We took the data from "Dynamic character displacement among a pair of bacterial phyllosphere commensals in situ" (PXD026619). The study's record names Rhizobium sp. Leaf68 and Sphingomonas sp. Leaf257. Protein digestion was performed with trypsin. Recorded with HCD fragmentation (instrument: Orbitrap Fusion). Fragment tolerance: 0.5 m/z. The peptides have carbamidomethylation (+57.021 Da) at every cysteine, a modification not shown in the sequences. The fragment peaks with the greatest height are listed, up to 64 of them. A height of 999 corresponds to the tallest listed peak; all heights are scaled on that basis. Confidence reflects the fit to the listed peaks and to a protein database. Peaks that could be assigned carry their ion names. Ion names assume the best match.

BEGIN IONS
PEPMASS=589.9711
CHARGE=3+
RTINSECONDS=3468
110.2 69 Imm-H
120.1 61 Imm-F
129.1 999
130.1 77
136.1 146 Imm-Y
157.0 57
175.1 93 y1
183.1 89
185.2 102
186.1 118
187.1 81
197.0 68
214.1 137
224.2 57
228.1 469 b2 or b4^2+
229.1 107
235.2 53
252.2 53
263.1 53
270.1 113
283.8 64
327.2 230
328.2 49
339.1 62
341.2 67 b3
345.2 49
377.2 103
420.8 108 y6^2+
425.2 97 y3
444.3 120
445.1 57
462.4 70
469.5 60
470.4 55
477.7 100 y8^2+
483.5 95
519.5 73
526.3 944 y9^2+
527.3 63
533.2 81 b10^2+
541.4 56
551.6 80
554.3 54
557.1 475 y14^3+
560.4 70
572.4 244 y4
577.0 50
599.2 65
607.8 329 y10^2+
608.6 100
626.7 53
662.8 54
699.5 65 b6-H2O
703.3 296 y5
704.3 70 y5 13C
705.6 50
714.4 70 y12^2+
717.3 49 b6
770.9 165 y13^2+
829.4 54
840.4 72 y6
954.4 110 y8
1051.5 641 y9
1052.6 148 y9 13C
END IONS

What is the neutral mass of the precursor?
(m/z − 1.00728) × 3 = 1766.891 Da.

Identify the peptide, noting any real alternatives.
VKLNVYPGGHMFYSR
Probability correct: 99%

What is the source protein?
Peptidase S10 (NS319_15535, A0A147HTC7, Sphingomonas sanguinis), residues 471 to 485; number of other genes with the same peptide: 4.

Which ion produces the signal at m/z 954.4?
m/z 954.4 is y8: the last 8 residues (GGHMFYSR), charge 1+.

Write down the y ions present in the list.
y1, y3, y4, y5, y6, y8, y9, y10, y12, y13 and y14.

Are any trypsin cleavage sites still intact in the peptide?
The chain stayed uncut after K2, which makes 1.